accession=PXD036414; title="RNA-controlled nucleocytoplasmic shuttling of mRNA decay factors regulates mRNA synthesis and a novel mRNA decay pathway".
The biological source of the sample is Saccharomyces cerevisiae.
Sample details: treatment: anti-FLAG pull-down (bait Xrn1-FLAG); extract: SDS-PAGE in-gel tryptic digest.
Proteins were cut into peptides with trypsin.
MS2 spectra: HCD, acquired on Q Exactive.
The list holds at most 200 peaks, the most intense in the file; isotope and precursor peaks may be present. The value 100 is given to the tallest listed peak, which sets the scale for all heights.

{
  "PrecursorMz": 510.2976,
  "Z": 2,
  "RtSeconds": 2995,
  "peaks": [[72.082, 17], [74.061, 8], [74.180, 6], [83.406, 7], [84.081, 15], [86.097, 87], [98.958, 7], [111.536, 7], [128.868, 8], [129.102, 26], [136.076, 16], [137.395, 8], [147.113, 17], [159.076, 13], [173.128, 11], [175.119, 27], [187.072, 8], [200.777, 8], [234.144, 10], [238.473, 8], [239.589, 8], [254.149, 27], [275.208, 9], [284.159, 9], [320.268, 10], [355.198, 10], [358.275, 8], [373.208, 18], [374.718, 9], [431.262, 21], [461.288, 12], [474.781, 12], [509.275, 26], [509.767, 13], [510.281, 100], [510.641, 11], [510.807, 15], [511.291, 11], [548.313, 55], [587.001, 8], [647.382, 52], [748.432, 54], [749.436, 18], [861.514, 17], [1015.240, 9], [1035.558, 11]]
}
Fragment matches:
imm V 72.082
imm T 74.061
imm K-NH3 84.081
imm L/I 86.097
b2 159.076
y1 175.119
b3-H2O 254.149
b4-H2O 355.198
b4 373.208
y7²⁺ 374.718
y8²⁺ 431.262
y4 461.288
y9²⁺ 474.781
y5 548.313
y6 647.382
y7 748.432
y7 13C 749.436
y8 861.514
Plausible peptides:
1. ASITVSGTKR	secure
Mods: none
Molecular formula: C42H78N14O15
Calculated monoisotopic mass: 1018.5771 Da
Error: +3.5 ppm
Backbone bonds with an ion: 7 of 9
From protein: RNA-binding protein SRO9 (SRO9, P25567)
Protein positions: 85-94
Neutral mass: 1018.581 Da